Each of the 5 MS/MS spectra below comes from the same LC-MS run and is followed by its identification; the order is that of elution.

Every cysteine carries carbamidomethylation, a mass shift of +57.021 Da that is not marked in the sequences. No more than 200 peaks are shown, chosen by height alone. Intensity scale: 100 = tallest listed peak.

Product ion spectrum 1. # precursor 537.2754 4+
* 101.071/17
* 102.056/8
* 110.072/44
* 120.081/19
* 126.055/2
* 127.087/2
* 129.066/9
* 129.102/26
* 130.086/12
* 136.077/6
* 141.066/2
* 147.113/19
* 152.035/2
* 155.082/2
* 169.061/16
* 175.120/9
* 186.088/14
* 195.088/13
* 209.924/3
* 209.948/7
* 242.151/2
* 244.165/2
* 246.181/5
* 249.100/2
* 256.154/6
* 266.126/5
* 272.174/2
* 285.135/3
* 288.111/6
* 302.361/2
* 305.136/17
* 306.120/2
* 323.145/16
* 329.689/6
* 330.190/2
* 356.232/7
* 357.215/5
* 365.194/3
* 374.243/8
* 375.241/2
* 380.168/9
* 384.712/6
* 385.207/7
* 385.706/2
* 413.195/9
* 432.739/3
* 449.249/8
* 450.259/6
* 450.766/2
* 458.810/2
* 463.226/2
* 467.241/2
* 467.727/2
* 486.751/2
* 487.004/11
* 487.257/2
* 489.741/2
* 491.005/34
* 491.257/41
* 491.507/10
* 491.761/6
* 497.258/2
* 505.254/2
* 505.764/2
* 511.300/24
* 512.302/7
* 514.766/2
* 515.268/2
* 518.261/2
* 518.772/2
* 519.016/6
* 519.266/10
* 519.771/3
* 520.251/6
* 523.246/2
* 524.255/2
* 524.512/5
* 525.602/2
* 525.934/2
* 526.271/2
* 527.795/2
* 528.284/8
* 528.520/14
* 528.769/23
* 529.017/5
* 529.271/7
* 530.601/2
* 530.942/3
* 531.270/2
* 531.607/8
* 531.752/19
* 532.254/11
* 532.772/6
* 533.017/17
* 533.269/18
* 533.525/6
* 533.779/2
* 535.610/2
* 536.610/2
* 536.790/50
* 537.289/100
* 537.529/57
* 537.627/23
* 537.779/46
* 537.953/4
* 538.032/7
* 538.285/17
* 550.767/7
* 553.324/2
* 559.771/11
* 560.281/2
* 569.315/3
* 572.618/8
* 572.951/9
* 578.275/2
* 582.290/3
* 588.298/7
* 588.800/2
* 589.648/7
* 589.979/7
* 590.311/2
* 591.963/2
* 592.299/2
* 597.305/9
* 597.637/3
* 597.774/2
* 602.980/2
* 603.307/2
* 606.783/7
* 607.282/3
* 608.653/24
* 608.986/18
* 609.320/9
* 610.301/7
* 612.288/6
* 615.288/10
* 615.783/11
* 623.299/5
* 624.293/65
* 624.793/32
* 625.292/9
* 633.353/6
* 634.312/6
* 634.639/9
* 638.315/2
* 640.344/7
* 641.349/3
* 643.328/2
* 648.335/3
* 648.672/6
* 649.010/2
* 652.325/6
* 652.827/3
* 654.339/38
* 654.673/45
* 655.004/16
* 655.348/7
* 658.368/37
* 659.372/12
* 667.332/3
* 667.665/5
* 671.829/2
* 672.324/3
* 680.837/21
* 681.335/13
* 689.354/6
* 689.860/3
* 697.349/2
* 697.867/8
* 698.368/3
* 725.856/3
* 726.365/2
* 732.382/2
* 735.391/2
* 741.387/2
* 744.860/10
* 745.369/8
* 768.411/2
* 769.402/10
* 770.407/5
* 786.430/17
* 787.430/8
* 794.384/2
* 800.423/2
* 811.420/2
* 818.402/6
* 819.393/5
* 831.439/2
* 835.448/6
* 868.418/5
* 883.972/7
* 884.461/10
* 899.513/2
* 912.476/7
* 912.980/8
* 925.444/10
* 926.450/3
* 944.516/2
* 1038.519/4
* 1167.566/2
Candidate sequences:
- GQHGPAERTPSEIQFHQVK (confident, 99%)
Labelled peaks: 147.113 y1; 246.181 y2; 374.243 y3; 511.300 y4; 256.154 y4^2+; 658.368 y5; 329.689 y5^2+; 786.430 y6; 899.513 y7; 450.259 y7^2+; 735.391 y12^2+; 835.448 y14^2+; 883.972 y15^2+; 589.648 y15^3+; 912.476 y16^2+; 608.653 y16^3+; 654.339 y17^3+; 491.005 y17^4+; 186.088 b2; 323.145 b3; 380.168 b4; 467.727 b9^2+; 559.771 b11^2+; 624.293 b12^2+; 680.837 b13^2+; 744.860 b14^2+; 818.402 b15^2+; 634.312 b17^3+; 667.332 b18^3+; 129.102 y1-H2O; 130.086 y1-NH3; 356.232 y3-H2O; 357.215 y3-NH3; 769.402 y6-NH3; 385.207 y6-NH3^2+; 648.335 y11-H2O^2+; 169.061 b2-NH3; 305.136 b3-H2O; 306.120 b3-NH3; 550.767 b11-H2O^2+; 615.288 b12-H2O^2+; 615.783 b12-NH3^2+; 671.829 b13-H2O^2+; 672.324 b13-NH3^2+; 532.772 parent-H2O^4+; 533.017 parent-NH3^4+; 127.087 GP-CO internal; 155.082 GP internal; 195.088 HG internal; 242.151 IQ internal; 266.126 QH internal; 285.135 FH internal; 365.194 HQV internal; 413.195 QFH internal; 518.261 EIQF internal; 101.071 imm. Q; 102.056 imm. E; 110.072 imm. H; 120.081 imm. F; 330.190 y5^2+ isotope; 385.706 y6-NH3^2+ isotope; 491.257 y17^4+ isotope; 491.507 y17^4+ 2nd isotope; 491.761 y17^4+ 3rd isotope; 512.302 y4 isotope; 533.269 parent-NH3^4+ isotope; 533.525 parent-NH3^4+ 2nd isotope; 533.779 parent-NH3^4+ 3rd isotope; 589.979 y15^3+ isotope; 590.311 y15^3+ 2nd isotope; 608.986 y16^3+ isotope; 609.320 y16^3+ 2nd isotope; 624.793 b12^2+ isotope; 625.292 b12^2+ 2nd isotope; 654.673 y17^3+ isotope; 655.004 y17^3+ 2nd isotope; 659.372 y5 isotope; 667.665 b18^3+ isotope; 681.335 b13^2+ isotope; 745.369 b14^2+ isotope; 770.407 y6-NH3 isotope; 787.430 y6 isotope; 912.980 y16^2+ isotope

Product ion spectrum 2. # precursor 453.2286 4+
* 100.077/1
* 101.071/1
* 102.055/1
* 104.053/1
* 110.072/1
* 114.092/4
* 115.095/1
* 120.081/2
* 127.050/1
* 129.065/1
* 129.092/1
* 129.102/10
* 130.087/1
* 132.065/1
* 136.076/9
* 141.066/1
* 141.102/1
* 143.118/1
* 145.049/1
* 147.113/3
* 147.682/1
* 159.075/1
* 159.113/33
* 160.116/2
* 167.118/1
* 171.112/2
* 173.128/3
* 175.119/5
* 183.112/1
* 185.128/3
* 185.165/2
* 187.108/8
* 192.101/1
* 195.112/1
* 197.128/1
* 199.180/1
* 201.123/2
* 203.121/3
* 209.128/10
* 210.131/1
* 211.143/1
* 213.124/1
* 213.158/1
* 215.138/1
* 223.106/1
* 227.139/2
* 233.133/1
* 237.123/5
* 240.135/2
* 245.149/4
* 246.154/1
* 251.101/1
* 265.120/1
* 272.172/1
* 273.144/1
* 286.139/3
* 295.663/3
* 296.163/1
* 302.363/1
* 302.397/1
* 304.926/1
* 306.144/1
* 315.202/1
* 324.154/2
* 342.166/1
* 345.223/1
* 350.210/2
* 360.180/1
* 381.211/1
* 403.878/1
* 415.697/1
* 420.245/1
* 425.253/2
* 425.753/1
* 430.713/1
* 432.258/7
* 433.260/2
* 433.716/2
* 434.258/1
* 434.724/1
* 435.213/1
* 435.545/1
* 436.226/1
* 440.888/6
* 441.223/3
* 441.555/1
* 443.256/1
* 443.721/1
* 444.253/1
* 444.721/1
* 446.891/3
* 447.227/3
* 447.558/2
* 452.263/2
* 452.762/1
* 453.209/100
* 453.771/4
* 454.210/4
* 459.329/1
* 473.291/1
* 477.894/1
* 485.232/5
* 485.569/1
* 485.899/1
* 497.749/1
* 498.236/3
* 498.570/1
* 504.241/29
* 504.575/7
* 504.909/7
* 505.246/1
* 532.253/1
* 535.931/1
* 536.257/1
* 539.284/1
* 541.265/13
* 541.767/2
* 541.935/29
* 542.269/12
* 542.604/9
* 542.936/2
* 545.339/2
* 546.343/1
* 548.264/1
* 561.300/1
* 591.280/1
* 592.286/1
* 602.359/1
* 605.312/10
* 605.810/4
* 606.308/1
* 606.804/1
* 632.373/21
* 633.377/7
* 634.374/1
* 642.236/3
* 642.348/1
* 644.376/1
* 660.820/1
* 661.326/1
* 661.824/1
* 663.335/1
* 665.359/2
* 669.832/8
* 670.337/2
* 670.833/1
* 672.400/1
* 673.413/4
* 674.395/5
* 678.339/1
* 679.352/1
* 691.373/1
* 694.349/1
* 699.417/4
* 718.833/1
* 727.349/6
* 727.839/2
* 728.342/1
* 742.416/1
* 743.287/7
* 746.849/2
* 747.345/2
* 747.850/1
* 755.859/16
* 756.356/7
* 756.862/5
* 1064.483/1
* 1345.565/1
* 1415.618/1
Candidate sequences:
- SVLGDEKSQFECRVR (confident, 99%)
Labelled peaks: 175.119 y1; 295.663 y4^2+; 433.716 y6^2+; 497.749 y7^2+; 541.265 y8^2+; 605.312 y9^2+; 403.878 y9^3+; 669.832 y10^2+; 446.891 y10^3+; 727.349 y11^2+; 485.232 y11^3+; 755.859 y12^2+; 504.241 y12^3+; 541.935 y13^3+; 187.108 b2; 532.253 y8-H2O^2+; 661.326 y10-NH3^2+; 718.833 y11-NH3^2+; 746.849 y12-H2O^2+; 747.345 y12-NH3^2+; 159.113 a2; 143.118 LG-CO internal; 171.112 LG internal; 185.165 VL-CO internal; 213.158 VL internal; 286.139 LGD internal; 101.071 imm. Q; 102.055 imm. E; 120.081 imm. F; 160.116 a2 isotope; 296.163 y4^2+ isotope; 447.227 y10^3+ isotope; 447.558 y10^3+ 2nd isotope; 485.569 y11^3+ isotope; 485.899 y11^3+ 2nd isotope; 504.575 y12^3+ isotope; 504.909 y12^3+ 2nd isotope; 505.246 y12^3+ 3rd isotope; 541.767 y8^2+ isotope; 542.269 y13^3+ isotope; 542.604 y13^3+ 2nd isotope; 542.936 y13^3+ 3rd isotope; 605.810 y9^2+ isotope; 606.308 y9^2+ 2nd isotope; 661.824 y10-NH3^2+ isotope; 670.337 y10^2+ isotope; 670.833 y10^2+ 2nd isotope; 747.850 y12-NH3^2+ isotope; 756.356 y12^2+ isotope; 756.862 y12^2+ 2nd isotope

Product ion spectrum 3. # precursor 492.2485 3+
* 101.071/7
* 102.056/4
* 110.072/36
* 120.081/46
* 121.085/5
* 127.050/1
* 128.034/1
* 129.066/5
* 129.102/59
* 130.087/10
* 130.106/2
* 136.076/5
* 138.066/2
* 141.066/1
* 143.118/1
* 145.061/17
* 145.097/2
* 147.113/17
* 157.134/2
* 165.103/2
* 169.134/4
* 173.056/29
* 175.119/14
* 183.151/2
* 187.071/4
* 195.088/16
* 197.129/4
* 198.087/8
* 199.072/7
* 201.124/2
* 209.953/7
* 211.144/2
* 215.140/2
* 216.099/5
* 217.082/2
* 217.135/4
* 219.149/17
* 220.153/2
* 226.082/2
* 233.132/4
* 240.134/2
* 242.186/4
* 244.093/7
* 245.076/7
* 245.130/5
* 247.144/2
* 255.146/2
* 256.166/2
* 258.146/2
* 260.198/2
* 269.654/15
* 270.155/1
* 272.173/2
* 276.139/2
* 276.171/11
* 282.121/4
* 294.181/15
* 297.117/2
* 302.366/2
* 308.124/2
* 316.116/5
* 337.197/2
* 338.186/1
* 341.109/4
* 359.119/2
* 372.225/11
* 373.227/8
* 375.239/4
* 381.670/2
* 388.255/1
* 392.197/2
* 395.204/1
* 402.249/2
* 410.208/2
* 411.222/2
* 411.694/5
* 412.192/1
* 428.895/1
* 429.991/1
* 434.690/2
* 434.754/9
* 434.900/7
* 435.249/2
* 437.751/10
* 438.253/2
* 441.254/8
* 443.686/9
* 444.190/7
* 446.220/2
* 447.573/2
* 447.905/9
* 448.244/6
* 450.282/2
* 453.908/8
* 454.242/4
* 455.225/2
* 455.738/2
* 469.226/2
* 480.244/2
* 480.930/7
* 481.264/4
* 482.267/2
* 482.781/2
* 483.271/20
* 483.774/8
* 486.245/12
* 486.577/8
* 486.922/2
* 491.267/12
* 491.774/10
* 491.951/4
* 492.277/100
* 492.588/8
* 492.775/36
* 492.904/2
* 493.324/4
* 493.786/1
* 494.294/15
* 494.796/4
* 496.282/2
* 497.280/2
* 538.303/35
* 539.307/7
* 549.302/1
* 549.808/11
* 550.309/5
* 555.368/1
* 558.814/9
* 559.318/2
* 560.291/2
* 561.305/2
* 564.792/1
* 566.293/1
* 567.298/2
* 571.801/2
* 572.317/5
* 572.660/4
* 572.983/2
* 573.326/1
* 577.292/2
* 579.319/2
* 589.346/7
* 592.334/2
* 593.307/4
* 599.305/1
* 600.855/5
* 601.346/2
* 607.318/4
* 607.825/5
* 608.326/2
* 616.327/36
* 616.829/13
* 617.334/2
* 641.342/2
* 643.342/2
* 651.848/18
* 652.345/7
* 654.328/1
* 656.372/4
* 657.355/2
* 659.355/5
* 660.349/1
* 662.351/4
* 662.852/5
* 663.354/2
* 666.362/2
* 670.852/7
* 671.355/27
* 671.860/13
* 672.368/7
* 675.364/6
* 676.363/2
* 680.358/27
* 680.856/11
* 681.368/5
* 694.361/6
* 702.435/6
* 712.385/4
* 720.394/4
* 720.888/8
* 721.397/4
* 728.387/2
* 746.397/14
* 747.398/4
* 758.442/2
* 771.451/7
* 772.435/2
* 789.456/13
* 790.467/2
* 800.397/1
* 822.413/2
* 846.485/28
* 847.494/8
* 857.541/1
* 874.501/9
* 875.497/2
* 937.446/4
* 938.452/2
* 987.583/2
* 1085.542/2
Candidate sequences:
- N(deam)GADEIKAHPFFK (confident, 99%)
Labelled peaks: 147.113 y1; 294.181 y2; 441.254 y3; 538.303 y4; 269.654 y4^2+; 675.364 y5; 338.186 y5^2+; 746.397 y6; 874.501 y7; 437.751 y7^2+; 987.583 y8; 494.294 y8^2+; 558.814 y9^2+; 616.327 y10^2+; 411.222 y10^3+; 651.848 y11^2+; 434.900 y11^3+; 680.358 y12^2+; 453.908 y12^3+; 173.056 b2; 244.093 b3; 359.119 b4; 937.446 b9; 469.226 b9^2+; 129.102 y1-H2O; 130.087 y1-NH3; 276.171 y2-H2O; 549.808 y9-H2O^2+; 607.318 y10-H2O^2+; 671.355 y12-H2O^2+; 226.082 b3-H2O; 341.109 b4-H2O; 145.061 a2; 216.099 a3; 486.245 parent-H2O^3+; 101.071 GA-CO internal; 129.066 GA internal; 187.071 AD internal; 217.082 DE-CO internal; 217.135 PF-CO internal; 242.186 IK internal; 245.076 DE internal; 245.130 PF internal; 316.116 ADE internal; 337.197 KAH internal; 392.197 PFF internal; 450.282 IKAH internal; 102.056 imm. E; 110.072 imm. H; 120.081 imm. F; 121.085 imm. F isotope; 130.106 y1-H2O isotope; 270.155 y4^2+ isotope; 438.253 y7^2+ isotope; 454.242 y12^3+ isotope; 486.577 parent-H2O^3+ isotope; 494.796 y8^2+ isotope; 539.307 y4 isotope; 550.309 y9-H2O^2+ isotope; 559.318 y9^2+ isotope; 607.825 y10-H2O^2+ isotope; 608.326 y10-H2O^2+ 2nd isotope; 616.829 y10^2+ isotope; 617.334 y10^2+ 2nd isotope; 652.345 y11^2+ isotope; 671.860 y12-H2O^2+ isotope; 676.363 y5 isotope; 680.856 y12^2+ isotope; 747.398 y6 isotope; 875.497 y7 isotope; 938.452 b9 isotope

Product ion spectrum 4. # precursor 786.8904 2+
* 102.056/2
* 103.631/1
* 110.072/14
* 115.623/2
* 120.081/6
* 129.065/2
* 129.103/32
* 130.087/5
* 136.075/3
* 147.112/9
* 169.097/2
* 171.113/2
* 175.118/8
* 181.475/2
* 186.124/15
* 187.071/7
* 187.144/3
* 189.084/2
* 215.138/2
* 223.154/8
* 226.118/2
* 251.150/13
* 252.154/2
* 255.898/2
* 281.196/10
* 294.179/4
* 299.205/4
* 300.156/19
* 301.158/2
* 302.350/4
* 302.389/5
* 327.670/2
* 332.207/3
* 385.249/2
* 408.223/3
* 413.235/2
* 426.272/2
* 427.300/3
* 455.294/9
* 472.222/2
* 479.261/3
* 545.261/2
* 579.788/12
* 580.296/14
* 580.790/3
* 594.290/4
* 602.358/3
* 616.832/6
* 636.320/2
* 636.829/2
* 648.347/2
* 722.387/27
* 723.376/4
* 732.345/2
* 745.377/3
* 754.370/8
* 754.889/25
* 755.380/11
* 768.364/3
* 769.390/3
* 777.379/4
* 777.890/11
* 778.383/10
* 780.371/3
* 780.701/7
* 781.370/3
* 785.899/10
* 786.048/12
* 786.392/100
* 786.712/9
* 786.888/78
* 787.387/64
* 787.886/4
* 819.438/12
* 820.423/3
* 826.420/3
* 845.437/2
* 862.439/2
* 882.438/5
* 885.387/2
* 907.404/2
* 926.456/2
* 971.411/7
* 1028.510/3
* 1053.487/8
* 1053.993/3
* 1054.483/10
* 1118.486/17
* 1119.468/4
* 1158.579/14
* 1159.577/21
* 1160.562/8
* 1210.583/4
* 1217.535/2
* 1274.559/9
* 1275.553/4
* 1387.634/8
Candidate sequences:
- GKLGVFSEM(ox)EANFK (confident, 99%)
Labelled peaks: 147.112 y1; 294.179 y2; 408.223 y3; 479.261 y4; 971.411 y8; 1118.486 y9; 1217.535 y10; 1274.559 y11; 1387.634 y12; 186.124 b2; 299.205 b3; 455.294 b5; 602.358 b6; 129.103 y1-H2O; 130.087 y1-NH3; 907.404 y8-CH4SO; 1054.483 y9-CH4SO; 169.097 b2-NH3; 281.196 b3-H2O; 427.300 a5; 754.889 parent-CH4SO^2+; 777.890 parent-H2O^2+; 786.888 parent^2+; 102.056 imm. E; 120.081 imm. F; 787.387 parent^2+ isotope; 787.886 parent^2+ 2nd isotope; 1275.553 y11 isotope

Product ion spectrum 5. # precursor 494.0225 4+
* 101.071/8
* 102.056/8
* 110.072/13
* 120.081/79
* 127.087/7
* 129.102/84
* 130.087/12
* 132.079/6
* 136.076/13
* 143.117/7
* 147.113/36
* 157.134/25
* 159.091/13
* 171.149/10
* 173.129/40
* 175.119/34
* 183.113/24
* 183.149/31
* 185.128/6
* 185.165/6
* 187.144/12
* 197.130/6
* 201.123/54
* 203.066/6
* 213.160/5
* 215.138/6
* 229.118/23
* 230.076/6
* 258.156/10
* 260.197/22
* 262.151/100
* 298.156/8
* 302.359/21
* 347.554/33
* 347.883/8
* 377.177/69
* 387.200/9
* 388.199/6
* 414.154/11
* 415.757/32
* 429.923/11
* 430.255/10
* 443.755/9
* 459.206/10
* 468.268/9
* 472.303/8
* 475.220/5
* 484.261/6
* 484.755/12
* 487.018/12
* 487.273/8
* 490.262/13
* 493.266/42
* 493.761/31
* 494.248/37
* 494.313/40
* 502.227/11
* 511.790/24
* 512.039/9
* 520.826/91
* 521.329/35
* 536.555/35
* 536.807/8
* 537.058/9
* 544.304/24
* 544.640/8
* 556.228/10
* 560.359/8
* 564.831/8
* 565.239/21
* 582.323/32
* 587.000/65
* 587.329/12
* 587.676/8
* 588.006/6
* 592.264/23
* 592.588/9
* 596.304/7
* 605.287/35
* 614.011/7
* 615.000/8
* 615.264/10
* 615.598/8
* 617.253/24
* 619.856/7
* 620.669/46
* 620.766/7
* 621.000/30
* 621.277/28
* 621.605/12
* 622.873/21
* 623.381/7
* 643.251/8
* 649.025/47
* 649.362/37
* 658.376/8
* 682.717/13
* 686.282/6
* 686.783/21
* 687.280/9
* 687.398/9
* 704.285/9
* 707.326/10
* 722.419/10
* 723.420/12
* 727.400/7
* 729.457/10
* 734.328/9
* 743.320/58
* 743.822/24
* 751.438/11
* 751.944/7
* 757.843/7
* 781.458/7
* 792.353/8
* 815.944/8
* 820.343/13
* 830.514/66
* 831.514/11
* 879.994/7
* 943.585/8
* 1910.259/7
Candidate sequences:
- LDNEKEGFPITAIREIK (confident, 99%)
Labelled peaks: 147.113 y1; 260.197 y2; 729.457 y6; 830.514 y7; 415.757 y7^2+; 943.585 y8; 472.303 y8^2+; 520.826 y9^2+; 347.554 y9^3+; 622.873 y11^2+; 687.398 y12^2+; 751.438 y13^2+; 544.304 y14^3+; 582.323 y15^3+; 620.669 y16^3+; 229.118 b2; 129.102 y1-H2O; 130.087 y1-NH3; 201.123 a2; 102.056 imm. E; 120.081 imm. F; 521.329 y9^2+ isotope; 544.640 y14^3+ isotope; 621.000 y16^3+ isotope; 751.944 y13^2+ isotope; 831.514 y7 isotope

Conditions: The sample was obtained from Homo sapiens. The study examines how HER2-positive BT-474 breast cancer cells respond to the kinase inhibitor lapatinib and how kinome reprogramming and signalling rewiring arise in an established lapatinib-resistant cell line model. Proteome, kinome and phosphoproteome were profiled by mass spectrometry in three biological replicates. Sample conditions: material: cultured breast cancer cells; fraction: 01. The peptides result from digestion with trypsin. Ion dissociation was performed by HCD.